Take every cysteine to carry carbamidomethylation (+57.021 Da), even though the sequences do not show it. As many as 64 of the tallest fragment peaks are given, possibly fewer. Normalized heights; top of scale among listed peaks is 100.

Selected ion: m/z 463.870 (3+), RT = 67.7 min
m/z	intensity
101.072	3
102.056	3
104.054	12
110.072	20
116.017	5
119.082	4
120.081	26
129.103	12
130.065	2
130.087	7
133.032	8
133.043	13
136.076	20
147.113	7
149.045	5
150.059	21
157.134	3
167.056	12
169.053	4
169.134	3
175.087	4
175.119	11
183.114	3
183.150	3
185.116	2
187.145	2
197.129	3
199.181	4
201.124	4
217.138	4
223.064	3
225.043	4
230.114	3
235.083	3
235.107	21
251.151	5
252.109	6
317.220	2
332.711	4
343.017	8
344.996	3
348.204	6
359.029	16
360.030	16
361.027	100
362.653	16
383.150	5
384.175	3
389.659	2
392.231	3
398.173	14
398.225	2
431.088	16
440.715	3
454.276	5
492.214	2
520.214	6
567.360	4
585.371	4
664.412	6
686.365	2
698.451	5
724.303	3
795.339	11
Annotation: 150.059 y_1+ | 252.109 b_2+ | 383.150 b_3+ | 520.214 b_4+ | 724.303 b_6+ | 362.653 b_6++ | 795.339 b_7+ | 398.173 b_7++ | 235.083 b_2-NH3+ | 389.659 b_7-NH3++ | 492.214 a_4+ | 104.054 immonium M | 110.072 immonium H | 120.081 immonium F | 133.043 immonium C(cam)
Best candidate: NHMHFGAITCAM
Reliability: high, 99%
PTMs: only the fixed ones; Elemental formula: C58H88N18O16S3; Calculated monoisotopic mass: 1388.5788 Da; Matched intensity: 29%; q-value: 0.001; Taxon: Homo sapiens; Precursor neutral mass: 1388.588 Da

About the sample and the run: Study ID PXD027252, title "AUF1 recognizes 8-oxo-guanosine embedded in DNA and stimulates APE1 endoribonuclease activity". Taxonomy: Homo sapiens. The proteins had been digested by trypsin. Fragment spectra were generated by HCD and measured on Q Exactive.